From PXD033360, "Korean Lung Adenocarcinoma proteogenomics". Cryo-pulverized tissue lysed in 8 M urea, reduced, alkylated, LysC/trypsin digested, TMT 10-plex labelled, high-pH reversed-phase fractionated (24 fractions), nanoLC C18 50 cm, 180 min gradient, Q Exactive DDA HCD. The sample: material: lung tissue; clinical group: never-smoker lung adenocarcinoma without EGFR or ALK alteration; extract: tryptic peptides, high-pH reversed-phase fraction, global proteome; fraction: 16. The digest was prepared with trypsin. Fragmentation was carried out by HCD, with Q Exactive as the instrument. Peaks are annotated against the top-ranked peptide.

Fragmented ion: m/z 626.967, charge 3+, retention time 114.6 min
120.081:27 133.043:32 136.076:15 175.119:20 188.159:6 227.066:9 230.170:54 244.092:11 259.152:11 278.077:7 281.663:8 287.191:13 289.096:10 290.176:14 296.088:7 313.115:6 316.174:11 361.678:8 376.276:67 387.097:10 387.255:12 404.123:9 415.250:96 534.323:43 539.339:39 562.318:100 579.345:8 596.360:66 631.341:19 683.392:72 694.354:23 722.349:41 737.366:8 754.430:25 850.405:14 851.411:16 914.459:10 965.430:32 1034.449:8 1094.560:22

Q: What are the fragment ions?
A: 376.276 [y1], 539.339 [y2], 596.360 [y3], 683.392 [y4], 754.430 [y5], 914.459 [y6], 287.191 [b1], 415.250 [b2], 562.318 [b3], 722.349 [b4], 850.405 [b5], 965.430 [b6], 387.255 [a2], 534.323 [a3], 694.354 [a4], 244.092 [internal QD], 289.096 [internal C(cam)Q], 404.123 [internal C(cam)QD], 120.081 [immonium F], 133.043 [immonium C(cam)], 136.076 [immonium Y], 230.170 [cleaved tag]

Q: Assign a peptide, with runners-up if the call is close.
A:
  (tmt)-GQFC(cam)QDC(cam)ASGYK(tmt) - firm